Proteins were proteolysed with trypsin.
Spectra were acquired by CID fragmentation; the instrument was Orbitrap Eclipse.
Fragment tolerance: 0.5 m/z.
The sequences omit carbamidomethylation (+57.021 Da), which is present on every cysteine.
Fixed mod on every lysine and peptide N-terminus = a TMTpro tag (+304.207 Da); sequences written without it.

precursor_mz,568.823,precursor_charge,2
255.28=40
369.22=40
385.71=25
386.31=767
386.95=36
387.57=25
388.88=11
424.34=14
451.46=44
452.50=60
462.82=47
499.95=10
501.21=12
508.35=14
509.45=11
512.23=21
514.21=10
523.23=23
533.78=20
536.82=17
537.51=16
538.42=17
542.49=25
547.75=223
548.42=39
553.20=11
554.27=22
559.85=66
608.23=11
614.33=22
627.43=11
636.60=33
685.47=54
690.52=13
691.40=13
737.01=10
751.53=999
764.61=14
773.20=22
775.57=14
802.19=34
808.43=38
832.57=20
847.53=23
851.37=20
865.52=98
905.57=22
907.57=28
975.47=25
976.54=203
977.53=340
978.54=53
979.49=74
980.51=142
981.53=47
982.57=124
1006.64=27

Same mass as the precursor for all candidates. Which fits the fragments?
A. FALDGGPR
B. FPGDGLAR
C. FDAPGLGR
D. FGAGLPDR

The answer is A, FALDGGPR.

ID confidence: 0.99
Labelled peaks: y2-NH3+ 255.28; y4-NH3+ 369.22; y4+ 386.31; b1+ 452.50; precursor-H2O++ 559.85; y6+ 614.33; b3+ 636.60; y7+ 685.47; b4+ 751.53; b5+ 808.43; b6-H2O+ 847.53; b6+ 865.52